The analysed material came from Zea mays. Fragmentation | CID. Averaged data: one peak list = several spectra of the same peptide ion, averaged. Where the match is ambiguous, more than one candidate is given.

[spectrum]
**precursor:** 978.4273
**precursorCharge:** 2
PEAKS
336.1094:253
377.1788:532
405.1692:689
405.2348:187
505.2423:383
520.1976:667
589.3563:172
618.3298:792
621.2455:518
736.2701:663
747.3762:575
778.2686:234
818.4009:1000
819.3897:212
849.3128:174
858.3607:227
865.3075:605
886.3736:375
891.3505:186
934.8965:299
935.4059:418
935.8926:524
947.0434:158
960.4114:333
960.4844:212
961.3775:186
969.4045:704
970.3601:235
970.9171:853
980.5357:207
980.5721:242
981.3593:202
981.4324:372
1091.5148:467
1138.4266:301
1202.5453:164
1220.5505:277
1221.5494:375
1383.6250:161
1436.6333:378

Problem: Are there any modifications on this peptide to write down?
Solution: Yes. The peptide carries the following: carbamidomethylation on C10.

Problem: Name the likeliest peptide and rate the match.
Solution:
* SPGYDTDEIC(cam)AELQAMR (very high, 99%)

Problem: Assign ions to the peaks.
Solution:
mz,ion
818.4009,y7
618.3298,y5
969.4045,precursor-H2O^2
405.1692,b4
520.1976,b5
736.2701,b7
865.3075,b8
747.3762,y6
377.1788,a4
935.8926,y16^2 M+2
621.2455,b6
1091.5148,y9
935.4059,y16^2 M+1
505.2423,y4
1436.6333,y12
886.3736,y15^2
1221.5494,y10 M+1
1138.4266,b10
934.8965,y16^2
1220.5505,y10
336.1094,internal GYD
1202.5453,y10-H2O

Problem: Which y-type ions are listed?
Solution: y4, y5, y6, y7, y9, y10, y12, y15 and y16.

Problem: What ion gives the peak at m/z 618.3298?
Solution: You are looking at y5 at m/z 618.3298, which corresponds to the last 5 residues (LQAMR), charge 1+.